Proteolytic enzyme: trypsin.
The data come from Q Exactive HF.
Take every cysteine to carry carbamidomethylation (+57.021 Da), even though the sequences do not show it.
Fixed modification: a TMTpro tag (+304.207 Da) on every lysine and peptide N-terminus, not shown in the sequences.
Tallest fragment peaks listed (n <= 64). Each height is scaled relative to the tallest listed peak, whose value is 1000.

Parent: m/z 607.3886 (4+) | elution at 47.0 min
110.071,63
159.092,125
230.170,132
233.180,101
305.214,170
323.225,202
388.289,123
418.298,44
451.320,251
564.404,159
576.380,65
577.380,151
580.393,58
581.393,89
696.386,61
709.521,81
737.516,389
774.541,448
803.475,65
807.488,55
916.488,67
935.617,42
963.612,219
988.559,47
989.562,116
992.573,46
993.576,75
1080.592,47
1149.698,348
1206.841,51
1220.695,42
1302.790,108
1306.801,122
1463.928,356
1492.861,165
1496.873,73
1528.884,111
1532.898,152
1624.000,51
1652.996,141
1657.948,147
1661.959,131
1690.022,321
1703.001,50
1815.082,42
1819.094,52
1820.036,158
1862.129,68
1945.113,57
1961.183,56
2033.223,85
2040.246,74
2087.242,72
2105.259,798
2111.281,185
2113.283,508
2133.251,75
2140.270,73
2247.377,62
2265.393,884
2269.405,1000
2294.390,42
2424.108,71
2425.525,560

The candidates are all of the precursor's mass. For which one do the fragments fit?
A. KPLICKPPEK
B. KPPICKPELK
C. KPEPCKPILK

Best fit: C
Matches among the b and y ions: 3 for A, 4 for B and 10 for C.

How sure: 0.99
Identified fragments: 774.541 is y4, 737.516 is b1, 1463.928 is y7, 1690.022 is y9, 451.320 is y1, 963.612 is b3, 305.214 is intact tag, 564.404 is y2, 1652.996 is b6, 709.521 is a1, 916.488 is int(PEPCK), 803.475 is int(CKPI), 1206.841 is y5, 1220.695 is b5, 935.617 is a3